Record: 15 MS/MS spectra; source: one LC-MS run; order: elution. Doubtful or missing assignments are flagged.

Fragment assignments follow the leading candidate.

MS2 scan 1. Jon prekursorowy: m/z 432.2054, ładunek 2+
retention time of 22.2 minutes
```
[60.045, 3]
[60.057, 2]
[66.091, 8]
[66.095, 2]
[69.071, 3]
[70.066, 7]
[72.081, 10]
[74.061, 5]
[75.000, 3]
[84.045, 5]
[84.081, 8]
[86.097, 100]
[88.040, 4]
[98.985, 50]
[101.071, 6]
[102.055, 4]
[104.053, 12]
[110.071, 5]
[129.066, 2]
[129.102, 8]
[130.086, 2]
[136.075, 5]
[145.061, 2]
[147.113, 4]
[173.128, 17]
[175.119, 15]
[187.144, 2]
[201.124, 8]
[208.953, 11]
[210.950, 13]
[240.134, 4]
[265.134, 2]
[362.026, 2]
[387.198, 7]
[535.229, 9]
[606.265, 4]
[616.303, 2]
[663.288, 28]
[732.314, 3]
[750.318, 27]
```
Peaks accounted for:
  147.11 y1
  535.23 y4
  606.27 y5
  663.29 y6
  750.32 y7
  201.12 b2
  129.10 y1-H2O
  130.09 y1-NH3
  732.31 y7-H2O
  240.13 b3-H2O
  173.13 a2
  101.07 GA-CO internal
  129.07 GA internal
  145.06 SG internal
  60.05 S immonium
  84.08 K-NH3 immonium
  86.10 L/I immonium
Rank 1: ISGANNC[Carbamidomethyl]K
How sure: good, 90%
Lower-ranked matches: none
Modifications: carbamidomethylation on C7
Error: -0.5 ppm
Matched intensity: 57%

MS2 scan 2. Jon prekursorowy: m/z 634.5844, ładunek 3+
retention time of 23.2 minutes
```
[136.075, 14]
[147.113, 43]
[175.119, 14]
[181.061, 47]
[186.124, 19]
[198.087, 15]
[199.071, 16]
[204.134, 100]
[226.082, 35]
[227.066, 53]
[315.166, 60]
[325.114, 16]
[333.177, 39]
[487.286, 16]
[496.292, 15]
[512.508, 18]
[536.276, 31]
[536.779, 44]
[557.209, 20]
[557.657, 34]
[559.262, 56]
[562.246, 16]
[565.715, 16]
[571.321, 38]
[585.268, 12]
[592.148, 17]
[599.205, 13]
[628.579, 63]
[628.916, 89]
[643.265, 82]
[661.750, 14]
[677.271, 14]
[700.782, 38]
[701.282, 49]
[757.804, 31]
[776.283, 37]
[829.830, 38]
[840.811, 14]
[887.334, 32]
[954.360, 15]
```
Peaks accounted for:
  147.11 y1
  204.13 y2
  333.18 y3
  562.25 y5
  677.27 y6
  643.27 y11++
  700.78 y12++
  757.80 y13++
  829.83 y15++
  186.12 y2-H2O
  315.17 y3-H2O
  226.08 b2-H2O
  227.07 b2-NH3
  599.21 b6-H2O
  661.75 b12-H2O++
  776.28 b14-H2O++
  840.81 b15-H2O++
  628.58 parent-H2O+++
  136.08 Y immonium
  628.92 parent-H2O+++ isotope
  701.28 y12++ isotope
Rank 1: QN[Deamidated]GSNDSDRYSDNDEGK
How sure: good, 85%
Lower-ranked matches: none
Modifications: deamidation on N2
Error: +0.3 ppm
Matched intensity: 64%
Protein match: Lamina-associated polypeptide 2, isoforms alpha/zeta (Tmpo, Q61033)
Position in protein: 173-189

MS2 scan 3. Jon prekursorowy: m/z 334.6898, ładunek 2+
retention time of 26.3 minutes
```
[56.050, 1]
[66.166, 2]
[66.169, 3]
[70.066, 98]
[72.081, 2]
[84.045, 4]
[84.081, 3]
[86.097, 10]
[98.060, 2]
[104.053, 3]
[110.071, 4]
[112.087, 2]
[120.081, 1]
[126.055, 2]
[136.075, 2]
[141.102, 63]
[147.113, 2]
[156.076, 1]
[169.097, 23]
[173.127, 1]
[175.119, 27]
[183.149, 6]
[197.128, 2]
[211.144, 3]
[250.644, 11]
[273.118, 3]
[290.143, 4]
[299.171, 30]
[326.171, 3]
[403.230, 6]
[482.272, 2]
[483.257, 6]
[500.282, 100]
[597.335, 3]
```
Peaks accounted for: no ion series assigned
Rank 1: no peptide assigned

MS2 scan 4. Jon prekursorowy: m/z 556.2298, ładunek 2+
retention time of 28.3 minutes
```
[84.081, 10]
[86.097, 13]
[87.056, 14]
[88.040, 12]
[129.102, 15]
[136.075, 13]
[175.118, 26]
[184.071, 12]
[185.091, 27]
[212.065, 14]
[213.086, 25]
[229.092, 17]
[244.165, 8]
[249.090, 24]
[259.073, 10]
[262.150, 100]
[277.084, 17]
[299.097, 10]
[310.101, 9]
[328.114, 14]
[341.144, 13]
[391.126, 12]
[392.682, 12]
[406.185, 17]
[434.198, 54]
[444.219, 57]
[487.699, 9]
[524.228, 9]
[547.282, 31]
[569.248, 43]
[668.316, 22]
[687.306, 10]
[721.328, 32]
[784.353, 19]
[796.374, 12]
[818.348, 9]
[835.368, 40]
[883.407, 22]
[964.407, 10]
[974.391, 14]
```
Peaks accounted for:
  175.12 y1
  262.15 y2
  434.20 y4
  547.28 y5
  721.33 y6
  835.37 y7
  964.41 y8
  277.08 b2
  391.13 b3
  818.35 y7-NH3
  213.09 b2-CH4SO
  259.07 b2-H2O
  249.09 a2
  524.23 parent-CH4SO++
  86.10 L/I immonium
  87.06 N immonium
  88.04 D immonium
Rank 1: M[Oxidation]ENC[Propionamide]LGDSR
How sure: good, 90%
Lower-ranked matches: none
Modifications: oxidation on M1 and propionamide on C4
Error: +1.5 ppm
Matched intensity: 52%
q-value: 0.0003
Protein match: LIM domain and actin-binding protein 1 (Lima1, Q9ERG0)
Position in protein: 161-169

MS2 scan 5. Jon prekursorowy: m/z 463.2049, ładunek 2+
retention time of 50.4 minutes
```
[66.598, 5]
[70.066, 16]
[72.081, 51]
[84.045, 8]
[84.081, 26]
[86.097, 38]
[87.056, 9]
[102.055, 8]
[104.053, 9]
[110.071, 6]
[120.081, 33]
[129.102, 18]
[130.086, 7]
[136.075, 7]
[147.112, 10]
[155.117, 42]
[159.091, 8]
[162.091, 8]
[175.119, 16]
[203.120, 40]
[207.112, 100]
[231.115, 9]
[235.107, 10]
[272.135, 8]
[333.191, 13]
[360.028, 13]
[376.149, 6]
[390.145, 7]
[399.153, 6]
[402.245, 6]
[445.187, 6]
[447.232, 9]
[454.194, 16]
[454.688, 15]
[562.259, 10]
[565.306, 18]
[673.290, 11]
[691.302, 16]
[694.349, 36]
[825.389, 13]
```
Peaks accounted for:
  147.11 y1
  333.19 y2
  447.23 y3
  562.26 y4
  691.30 y5
  235.11 b2
  129.10 y1-H2O
  130.09 y1-NH3
  673.29 y5-H2O
  207.11 a2
  454.19 parent-H2O++
  454.69 parent-NH3++
  84.05 E-H2O immonium
  84.08 K-NH3 immonium
  87.06 N immonium
  102.06 E immonium
  120.08 F immonium
  159.09 W immonium
Rank 1: SFEN[Deamidated]NWK
How sure: good, 95%
Lower-ranked matches: none
Modifications: deamidation on N4
Error: -2.7 ppm
Matched intensity: 47%
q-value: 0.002
Protein match: ATP-dependent 6-phosphofructokinase, liver type (Pfkl, P12382)
Position in protein: 377-383

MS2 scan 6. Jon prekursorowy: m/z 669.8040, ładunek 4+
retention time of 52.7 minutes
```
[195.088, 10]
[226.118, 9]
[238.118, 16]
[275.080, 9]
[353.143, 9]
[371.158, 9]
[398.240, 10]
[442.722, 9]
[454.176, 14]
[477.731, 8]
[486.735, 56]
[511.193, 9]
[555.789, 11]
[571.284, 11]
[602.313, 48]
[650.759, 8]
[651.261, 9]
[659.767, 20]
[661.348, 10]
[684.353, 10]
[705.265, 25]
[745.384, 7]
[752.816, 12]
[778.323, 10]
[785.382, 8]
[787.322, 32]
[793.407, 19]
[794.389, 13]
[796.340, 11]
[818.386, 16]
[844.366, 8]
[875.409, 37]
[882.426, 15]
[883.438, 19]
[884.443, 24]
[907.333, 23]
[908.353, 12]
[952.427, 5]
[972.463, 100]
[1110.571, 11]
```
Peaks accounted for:
  602.31 y5
  818.39 y7
  875.41 y8
  972.46 y9
  486.74 y9++
  195.09 b2
  511.19 b5
  705.27 b7
  353.14 b7++
  907.33 b8
  454.18 b8++
  752.82 b15++
  796.34 b16++
  477.73 y9-H2O++
  659.77 b13-H2O++
  787.32 b16-H2O++
  844.37 b17-NH3++
  226.12 PQ internal
  371.16 PGSE internal
Rank 1: HGNSDGHW[Oxidation]PSSTGPASIPGSEPQTEK
How sure: tentative, 40%
Lower-ranked matches: none

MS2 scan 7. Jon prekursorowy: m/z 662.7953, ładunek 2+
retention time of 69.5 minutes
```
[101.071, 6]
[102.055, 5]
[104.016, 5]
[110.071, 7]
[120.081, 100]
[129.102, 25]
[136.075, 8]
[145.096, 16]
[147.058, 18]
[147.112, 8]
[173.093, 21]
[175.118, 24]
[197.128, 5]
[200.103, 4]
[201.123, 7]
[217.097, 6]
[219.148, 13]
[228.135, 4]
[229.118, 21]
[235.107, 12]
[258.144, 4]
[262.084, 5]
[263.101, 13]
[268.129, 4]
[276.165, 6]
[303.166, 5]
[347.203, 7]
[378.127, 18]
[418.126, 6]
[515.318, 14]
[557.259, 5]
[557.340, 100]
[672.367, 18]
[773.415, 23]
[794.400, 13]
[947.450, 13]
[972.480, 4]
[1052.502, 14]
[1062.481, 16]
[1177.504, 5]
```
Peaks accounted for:
  175.12 y1
  276.17 y2
  347.20 y3
  557.34 y5
  672.37 y6
  773.42 y7
  947.45 y8
  1062.48 y9
  1177.50 y10
  263.10 b2
  378.13 b3
  235.11 a2
  145.10 AT-CO internal
  173.09 AT internal
  120.08 F immonium
Rank 1: FDDC[Propionamide]TDPLATR
How sure: good, 90%
Lower-ranked matches: none
Modifications: propionamide on C4
Error: -0.4 ppm
Matched intensity: 65%
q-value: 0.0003
Protein match: Probable ATP-dependent RNA helicase DHX35 (Dhx35, A2ACQ1)
Position in protein: 138-148

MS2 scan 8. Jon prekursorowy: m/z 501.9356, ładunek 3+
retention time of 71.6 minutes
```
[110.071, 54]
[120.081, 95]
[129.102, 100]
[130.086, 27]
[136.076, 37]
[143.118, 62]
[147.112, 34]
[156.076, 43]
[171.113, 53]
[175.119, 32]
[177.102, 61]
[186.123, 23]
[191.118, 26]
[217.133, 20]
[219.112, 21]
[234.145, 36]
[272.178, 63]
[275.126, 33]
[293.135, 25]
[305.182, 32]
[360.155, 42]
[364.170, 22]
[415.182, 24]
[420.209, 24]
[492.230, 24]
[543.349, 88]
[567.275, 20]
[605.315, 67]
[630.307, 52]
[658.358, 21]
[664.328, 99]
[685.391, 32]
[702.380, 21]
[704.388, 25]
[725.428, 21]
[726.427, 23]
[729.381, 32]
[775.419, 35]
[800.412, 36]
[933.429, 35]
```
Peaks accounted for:
  156.08 y1
  293.14 y2
  364.17 y3
  492.23 y4
  605.32 y5
  704.39 y6
  775.42 y7
  630.31 b6
  729.38 b7
  800.41 b8
  275.13 y2-H2O
  415.18 VDEA internal
  110.07 H immonium
Rank 1: SKVDEAVAVLQAHH
How sure: firm, 99%
Lower-ranked matches: none
Modifications: none
Error: +0.6 ppm
Matched intensity: 29%
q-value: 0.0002
Protein match: Polyadenylate-binding protein (Pabpc4, Q6PHQ9)
Position in protein: 630-643

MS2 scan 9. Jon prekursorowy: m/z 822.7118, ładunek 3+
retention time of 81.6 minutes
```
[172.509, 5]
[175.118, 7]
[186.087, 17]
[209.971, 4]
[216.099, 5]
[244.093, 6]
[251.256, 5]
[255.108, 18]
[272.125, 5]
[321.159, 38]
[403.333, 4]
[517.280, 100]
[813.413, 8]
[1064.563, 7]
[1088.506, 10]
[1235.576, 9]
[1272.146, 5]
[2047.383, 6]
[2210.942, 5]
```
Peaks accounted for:
  321.16 y2
  517.28 y4
  1088.51 y9
  1235.58 y10
  186.09 b2
  255.11 b3-H2O
  216.10 TN internal
  244.09 QD internal
Rank 1: NASVQDAATNSTAFNENDVPVC[Propionamide]K
How sure: tentative, 40%
Lower-ranked matches: none

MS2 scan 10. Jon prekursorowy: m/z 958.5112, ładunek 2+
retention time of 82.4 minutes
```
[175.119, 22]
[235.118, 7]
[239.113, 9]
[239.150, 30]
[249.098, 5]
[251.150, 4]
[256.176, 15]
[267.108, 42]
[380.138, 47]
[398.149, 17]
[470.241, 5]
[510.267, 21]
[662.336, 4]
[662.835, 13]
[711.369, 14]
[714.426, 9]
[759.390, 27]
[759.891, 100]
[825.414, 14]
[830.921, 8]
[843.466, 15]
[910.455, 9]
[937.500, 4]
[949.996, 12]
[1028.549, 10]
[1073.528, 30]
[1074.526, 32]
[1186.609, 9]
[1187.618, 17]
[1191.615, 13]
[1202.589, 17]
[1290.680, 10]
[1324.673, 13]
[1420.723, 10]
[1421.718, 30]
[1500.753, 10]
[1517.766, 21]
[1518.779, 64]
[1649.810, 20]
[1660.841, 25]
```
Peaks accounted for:
  175.12 y1
  714.43 y6
  843.47 y7
  1028.55 y10
  1191.62 y11
  1290.68 y12
  1660.84 y15
  830.92 y15++
  256.18 b2
  1202.59 b11
  1500.75 b14
  239.15 b2-NH3
  950.00 parent-NH3++
  470.24 PC[Propionamide]VV internal
Rank 1: VRPC[Propionamide]VVYGGAEIGQQIR
How sure: fair, 70%
Lower-ranked matches: none

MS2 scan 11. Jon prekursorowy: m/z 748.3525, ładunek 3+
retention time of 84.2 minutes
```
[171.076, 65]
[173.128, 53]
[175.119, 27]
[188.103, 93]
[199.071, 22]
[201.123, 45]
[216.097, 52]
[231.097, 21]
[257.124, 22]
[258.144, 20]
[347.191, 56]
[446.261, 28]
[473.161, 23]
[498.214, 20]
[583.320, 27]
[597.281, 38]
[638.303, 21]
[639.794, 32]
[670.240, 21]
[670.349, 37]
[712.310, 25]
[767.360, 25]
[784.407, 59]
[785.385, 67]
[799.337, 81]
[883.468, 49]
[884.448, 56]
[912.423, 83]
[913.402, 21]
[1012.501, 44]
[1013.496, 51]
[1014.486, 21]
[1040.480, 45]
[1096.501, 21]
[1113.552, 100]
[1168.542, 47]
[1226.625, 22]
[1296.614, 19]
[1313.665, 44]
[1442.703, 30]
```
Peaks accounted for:
  347.19 y3
  446.26 y4
  583.32 y5
  670.35 y6
  784.41 y7
  883.47 y8
  1012.50 y9
  1113.55 y10
  1226.63 y11
  1313.67 y12
  1442.70 y13
  1014.49 y19++
  216.10 b2
  258.14 y2-H2O
  767.36 y7-NH3
  199.07 b2-NH3
  670.24 b7-H2O
  188.10 a2
  173.13 SL-CO internal
  201.12 SL internal
  231.10 TE internal
  1013.50 y9 isotope
Rank 1: NTN[Deamidated]GGQDLESLTEVNSHVAEK
How sure: good, 95%
Lower-ranked matches: none
Modifications: deamidation on N3
Error: +0.3 ppm
Matched intensity: 56%
Protein match: Sciellin (Scel, Q9EQG3)
Position in protein: 474-494

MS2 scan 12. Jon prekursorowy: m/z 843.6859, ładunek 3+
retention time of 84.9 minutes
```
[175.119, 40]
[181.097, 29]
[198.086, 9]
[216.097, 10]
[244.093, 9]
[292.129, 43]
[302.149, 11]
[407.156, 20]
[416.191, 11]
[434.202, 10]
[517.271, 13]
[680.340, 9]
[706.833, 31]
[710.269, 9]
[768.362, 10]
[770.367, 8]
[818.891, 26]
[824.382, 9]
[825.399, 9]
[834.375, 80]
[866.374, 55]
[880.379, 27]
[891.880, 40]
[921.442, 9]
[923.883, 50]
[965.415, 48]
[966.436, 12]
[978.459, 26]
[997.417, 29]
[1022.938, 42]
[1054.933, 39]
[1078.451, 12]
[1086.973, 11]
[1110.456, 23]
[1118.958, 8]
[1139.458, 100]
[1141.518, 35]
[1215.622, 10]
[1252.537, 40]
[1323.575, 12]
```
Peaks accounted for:
  175.12 y1
  517.27 y5
  680.34 y6
  824.38 y8
  921.44 y9
  978.46 y10
  1141.52 y11
  706.83 y13++
  866.37 y16++
  923.88 y17++
  997.42 y18++
  1054.93 y19++
  1118.96 y20++
  292.13 b3
  834.38 y16-CH4SO++
  891.88 y17-CH4SO++
  965.42 y18-CH4SO++
  1022.94 y19-CH4SO++
  1110.46 y20-NH3++
  216.10 QD-CO internal
  244.09 QD internal
  407.16 YQD internal
Rank 1: GAYQDFN[Deamidated]GM[Oxidation]DRDYGPGSYGGLDR at M+1
How sure: good, 90%
Lower-ranked matches: none
Modifications: deamidation on N7 and oxidation on M9
Matched intensity: 65%

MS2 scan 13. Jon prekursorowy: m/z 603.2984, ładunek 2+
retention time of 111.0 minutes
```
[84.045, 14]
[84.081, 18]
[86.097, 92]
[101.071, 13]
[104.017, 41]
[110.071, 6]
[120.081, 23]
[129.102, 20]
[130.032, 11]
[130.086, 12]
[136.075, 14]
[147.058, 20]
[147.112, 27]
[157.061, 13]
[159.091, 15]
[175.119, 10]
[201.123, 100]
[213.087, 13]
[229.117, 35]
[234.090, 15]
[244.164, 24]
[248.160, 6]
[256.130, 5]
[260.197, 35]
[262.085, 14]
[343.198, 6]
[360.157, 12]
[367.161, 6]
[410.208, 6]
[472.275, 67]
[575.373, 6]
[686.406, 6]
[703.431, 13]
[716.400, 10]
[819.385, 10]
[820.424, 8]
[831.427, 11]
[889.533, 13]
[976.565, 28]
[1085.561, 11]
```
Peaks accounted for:
  147.11 y1
  260.20 y2
  472.28 y4
  716.40 y6
  831.43 y7
  262.09 b2
  129.10 y1-H2O
  130.09 y1-NH3
  147.06 a1
  234.09 a2
  360.16 LDM internal
  84.08 K-NH3 immonium
  86.10 L/I immonium
Rank 1: C[Propionamide]SLDMIPDLK
How sure: fair, 70%
Lower-ranked matches: none

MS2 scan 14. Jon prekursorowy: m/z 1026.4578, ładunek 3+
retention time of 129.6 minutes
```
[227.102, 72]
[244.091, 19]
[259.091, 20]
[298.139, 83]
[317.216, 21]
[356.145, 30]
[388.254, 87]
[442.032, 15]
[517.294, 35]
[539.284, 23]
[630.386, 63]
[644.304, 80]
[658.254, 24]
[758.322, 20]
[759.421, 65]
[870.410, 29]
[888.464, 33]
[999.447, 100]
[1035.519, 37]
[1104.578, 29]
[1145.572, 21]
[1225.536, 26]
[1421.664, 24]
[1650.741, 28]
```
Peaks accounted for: no ion series assigned
Rank 1: unknown

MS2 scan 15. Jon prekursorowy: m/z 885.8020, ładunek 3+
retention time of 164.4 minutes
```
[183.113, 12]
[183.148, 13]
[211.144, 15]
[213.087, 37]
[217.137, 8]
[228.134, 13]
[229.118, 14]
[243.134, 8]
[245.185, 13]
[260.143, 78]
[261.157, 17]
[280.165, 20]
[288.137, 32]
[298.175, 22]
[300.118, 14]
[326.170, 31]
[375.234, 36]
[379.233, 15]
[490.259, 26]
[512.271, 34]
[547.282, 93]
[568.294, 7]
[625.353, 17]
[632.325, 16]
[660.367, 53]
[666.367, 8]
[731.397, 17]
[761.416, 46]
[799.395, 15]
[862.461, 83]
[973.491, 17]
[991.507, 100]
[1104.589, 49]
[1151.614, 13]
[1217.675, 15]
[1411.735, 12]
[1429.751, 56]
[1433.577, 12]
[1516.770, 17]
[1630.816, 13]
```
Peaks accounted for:
  375.23 y3
  490.26 y4
  547.28 y5
  660.37 y6
  761.42 y7
  862.46 y8
  991.51 y9
  1104.59 y10
  1217.68 y11
  1429.75 y13
  1516.77 y14
  1630.82 y15
  288.14 b2
  799.40 b7
  973.49 y9-H2O
  1411.74 y13-H2O
  666.37 b6-H2O
  260.14 a2
  183.15 LP-CO internal
  211.14 LP internal
  213.09 PD internal
  228.13 LN internal
  229.12 DL internal
  243.13 LE internal
  280.17 PLS-H2O internal
  298.18 PLS internal
  300.12 SPD internal
  326.17 PDL internal
  512.27 PLSVD internal
  568.29 PDLLE internal
  625.35 PLSVDL internal
Rank 1: C[Propionamide]LPLSVDLLNSPDLLETTIGDVTR
How sure: fair, 75%
Lower-ranked matches: none

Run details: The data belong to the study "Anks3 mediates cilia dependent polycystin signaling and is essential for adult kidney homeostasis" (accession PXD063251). Sample from Mus musculus. Recorded for this sample: strain: Pkd1 flox/flox; Pax8rtTA; TetOCre; material: primary kidney cell culture; extract: anti-Anks3 immunoprecipitate, 75 kDa gel band. Proteolytic enzyme: trypsin. Note that the instrument was Q Exactive Plus.